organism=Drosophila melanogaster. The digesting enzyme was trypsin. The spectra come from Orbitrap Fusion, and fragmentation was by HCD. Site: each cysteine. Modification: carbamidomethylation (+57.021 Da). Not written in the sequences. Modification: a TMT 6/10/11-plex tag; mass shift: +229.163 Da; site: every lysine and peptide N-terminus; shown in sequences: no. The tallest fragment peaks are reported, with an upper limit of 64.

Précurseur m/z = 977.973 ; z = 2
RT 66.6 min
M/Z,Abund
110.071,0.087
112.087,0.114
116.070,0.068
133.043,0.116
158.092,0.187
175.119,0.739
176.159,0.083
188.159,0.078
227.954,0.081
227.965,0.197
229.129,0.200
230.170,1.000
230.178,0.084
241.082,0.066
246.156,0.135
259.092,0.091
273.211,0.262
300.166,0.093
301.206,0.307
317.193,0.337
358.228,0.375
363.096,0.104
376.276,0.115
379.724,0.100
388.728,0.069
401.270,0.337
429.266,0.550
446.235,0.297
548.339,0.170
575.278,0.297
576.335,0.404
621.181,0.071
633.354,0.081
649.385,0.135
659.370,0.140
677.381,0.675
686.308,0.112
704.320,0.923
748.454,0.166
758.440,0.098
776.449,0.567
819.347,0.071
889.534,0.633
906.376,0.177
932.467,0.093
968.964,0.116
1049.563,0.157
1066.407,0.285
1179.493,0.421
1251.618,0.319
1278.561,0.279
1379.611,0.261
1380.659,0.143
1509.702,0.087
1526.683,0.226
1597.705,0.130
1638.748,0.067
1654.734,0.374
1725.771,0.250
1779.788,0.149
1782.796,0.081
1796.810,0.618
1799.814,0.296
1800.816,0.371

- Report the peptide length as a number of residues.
  Its length is 16 residues.

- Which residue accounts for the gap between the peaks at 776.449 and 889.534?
  The separation is 113.085, consistent with leucine or isoleucine (L/I) at residue mass 113.084.

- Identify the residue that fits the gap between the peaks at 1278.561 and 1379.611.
  Here the gap is 101.050, a match for threonine (T) with its residue mass of 101.048.

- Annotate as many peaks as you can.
  y1 at 175.12; y2 at 246.16; y3 at 317.19; y4 at 446.24; y5 at 575.28; y6 at 704.32; y7 at 819.35; y8 at 906.38; y9 at 1066.41; y10 at 1179.49; y11 at 1278.56; y12 at 1379.61; y13 at 1526.68; y14 at 1597.71; y15 at 1654.73; b1 at 301.21; b2 at 358.23; b3 at 429.27; b4 at 576.34; b5 at 677.38; b6 at 776.45; b7 at 889.53; b8 at 1049.56; b10 at 1251.62; b11 at 1380.66; b12 at 1509.70; b13 at 1638.75; y1-NH3 at 158.09; y2-NH3 at 229.13; y3-NH3 at 300.17; y6-H2O at 686.31; b5-H2O at 659.37; b6-H2O at 758.44; a1 at 273.21; a3 at 401.27; a4 at 548.34; a5 at 649.39; a6 at 748.45; prec-H2O²⁺ at 968.96; int(EE-H2O) at 241.08; int(EE) at 259.09; int(CSD) at 363.10; imm(R-NH3) at 112.09; imm(C(cam)) at 133.04; intact tag at 230.17

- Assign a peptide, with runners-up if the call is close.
  AGAFTVLCSDEEEAAR
Posterior probability: 0.99